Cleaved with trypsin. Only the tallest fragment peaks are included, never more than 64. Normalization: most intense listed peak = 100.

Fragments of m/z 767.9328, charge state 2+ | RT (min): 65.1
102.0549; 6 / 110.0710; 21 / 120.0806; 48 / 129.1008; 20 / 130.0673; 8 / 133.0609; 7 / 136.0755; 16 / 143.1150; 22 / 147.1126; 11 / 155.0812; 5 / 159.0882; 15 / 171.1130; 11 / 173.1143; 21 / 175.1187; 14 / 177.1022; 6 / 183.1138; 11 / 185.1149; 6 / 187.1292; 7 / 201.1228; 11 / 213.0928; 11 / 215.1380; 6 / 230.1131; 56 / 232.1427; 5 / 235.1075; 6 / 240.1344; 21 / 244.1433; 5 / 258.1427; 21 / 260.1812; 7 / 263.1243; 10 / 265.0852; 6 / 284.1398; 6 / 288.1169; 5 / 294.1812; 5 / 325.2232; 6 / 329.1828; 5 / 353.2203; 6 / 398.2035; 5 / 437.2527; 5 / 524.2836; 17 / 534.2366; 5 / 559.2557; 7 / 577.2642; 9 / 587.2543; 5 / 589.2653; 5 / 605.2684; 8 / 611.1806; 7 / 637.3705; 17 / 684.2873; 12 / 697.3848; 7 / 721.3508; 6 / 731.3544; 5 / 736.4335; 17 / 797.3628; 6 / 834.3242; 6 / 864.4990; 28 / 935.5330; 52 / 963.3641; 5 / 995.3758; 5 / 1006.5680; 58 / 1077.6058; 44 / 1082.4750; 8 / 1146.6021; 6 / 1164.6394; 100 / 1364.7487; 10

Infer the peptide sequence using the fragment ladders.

Taking the precursor at m/z 767.9328 with its charge of 2+, we get a neutral mass of 1533.851 Da.

y series, reading in from the C-terminus, initial value water plus a proton (19.018):
y1 175.1187: +156.1009 = R
y3 437.2527: +262.1340 = a gap that may be V + Y (this step gives no order)
y4 524.2836: +87.0309 = S
y5 637.3705: +113.0869 = L/I
y6 736.4335: +99.0630 = V
y7 864.4990: +128.0655 = Q
y8 935.5330: +71.0340 = A
y9 1006.5680: +71.0350 = A
y10 1077.6058: +71.0378 = A
y11 1164.6394: +87.0336 = S
y13 1364.7487: +200.1093 = a gap that may be L/I + S, or T + V (this step gives no order)
The last y ion falls 170.11 short of MH+, which corresponds to a gap that may be A + V, or G + L/I (this step gives no order)

Take a proton (1.007) as the start and read the b series from the N-terminus:
b2 171.1130: +170.1057 = a gap that may be A + V, or G + L/I (this step gives no order)
b3 258.1427: +87.0297 = S

b 258.1427 plus y 1164.6394 differs from the neutral mass plus two protons by 113.08 = L/I

Combined: <gap 170.1057>SLSAAAQVLS<gap 262.1340>R. These steps give only the mass of each gap. Leu and Ile weigh the same, so both are written L.

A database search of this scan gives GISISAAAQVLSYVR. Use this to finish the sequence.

The gap of 170.1057 is GI, calculated 170.106.
The gap of 262.1340 is YV, calculated 262.132.
The whole peptide comes to 1533.851 Da, against 1533.851 measured.

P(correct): 0.99
Peak labels: 1164.64 = y11, 1006.57 = y9, 230.11 = SAA internal, 935.53 = y8, 1077.61 = y10, 864.50 = y7, 240.13 = b3-H2O, 258.14 = b3, 524.28 = y4, 736.43 = y6, 637.37 = y5, 136.08 = imm(Y), 175.12 = y1, 171.11 = b2, 183.11 = IS-H2O internal, 201.12 = IS internal, 1364.75 = y13, 353.22 = b4-H2O, 437.25 = y3